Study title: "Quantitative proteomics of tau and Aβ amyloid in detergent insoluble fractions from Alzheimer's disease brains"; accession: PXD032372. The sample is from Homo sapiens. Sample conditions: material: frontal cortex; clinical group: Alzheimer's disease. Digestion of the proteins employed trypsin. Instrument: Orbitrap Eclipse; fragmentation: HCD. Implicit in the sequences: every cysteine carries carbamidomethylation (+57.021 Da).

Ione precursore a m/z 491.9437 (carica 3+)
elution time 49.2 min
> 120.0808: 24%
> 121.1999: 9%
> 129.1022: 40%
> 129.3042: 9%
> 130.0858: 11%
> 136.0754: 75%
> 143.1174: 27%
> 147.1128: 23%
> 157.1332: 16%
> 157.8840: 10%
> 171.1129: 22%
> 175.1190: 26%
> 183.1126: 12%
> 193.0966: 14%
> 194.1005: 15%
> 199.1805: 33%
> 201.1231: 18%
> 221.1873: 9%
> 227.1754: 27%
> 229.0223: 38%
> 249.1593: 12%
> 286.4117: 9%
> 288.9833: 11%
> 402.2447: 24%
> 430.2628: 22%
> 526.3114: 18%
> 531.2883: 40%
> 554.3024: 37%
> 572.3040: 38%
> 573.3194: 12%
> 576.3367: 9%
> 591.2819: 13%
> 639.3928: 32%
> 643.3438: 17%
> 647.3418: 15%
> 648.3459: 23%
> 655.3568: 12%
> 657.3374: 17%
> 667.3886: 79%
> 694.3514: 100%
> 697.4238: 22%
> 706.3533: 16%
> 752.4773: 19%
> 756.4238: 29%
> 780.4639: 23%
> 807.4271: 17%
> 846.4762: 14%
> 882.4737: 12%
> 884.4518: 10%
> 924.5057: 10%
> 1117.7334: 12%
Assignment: SNRPVLIYEQVR
Est. probability: 99%
Mods: none | Elemental formula: C65H108N20O19 | Precursor error: -0.5 ppm | Share of listed intensity explained: 41% | Bonds covered: 6 of 11 | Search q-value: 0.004 | Taxon: Homo sapiens
Peaks accounted for:
> 120.0808: 24% none
> 121.1999: 9% none
> 129.1022: 40% none
> 129.3042: 9% none
> 130.0858: 11% none
> 136.0754: 75% Y immonium
> 143.1174: 27% none
> 147.1128: 23% none
> 157.1332: 16% none
> 157.8840: 10% none
> 171.1129: 22% none
> 175.1190: 26% y1
> 183.1126: 12% none
> 193.0966: 14% none
> 194.1005: 15% none
> 199.1805: 33% none
> 201.1231: 18% none
> 221.1873: 9% none
> 227.1754: 27% none
> 229.0223: 38% none
> 249.1593: 12% none
> 286.4117: 9% none
> 288.9833: 11% none
> 402.2447: 24% y3
> 430.2628: 22% none
> 526.3114: 18% a5
> 531.2883: 40% y4
> 554.3024: 37% b5
> 572.3040: 38% none
> 573.3194: 12% none
> 576.3367: 9% none
> 591.2819: 13% none
> 639.3928: 32% a6
> 643.3438: 17% none
> 647.3418: 15% none
> 648.3459: 23% none
> 655.3568: 12% none
> 657.3374: 17% none
> 667.3886: 79% b6
> 694.3514: 100% y5
> 697.4238: 22% none
> 706.3533: 16% none
> 752.4773: 19% a7
> 756.4238: 29% none
> 780.4639: 23% b7
> 807.4271: 17% y6
> 846.4762: 14% none
> 882.4737: 12% none
> 884.4518: 10% none
> 924.5057: 10% none
> 1117.7334: 12% none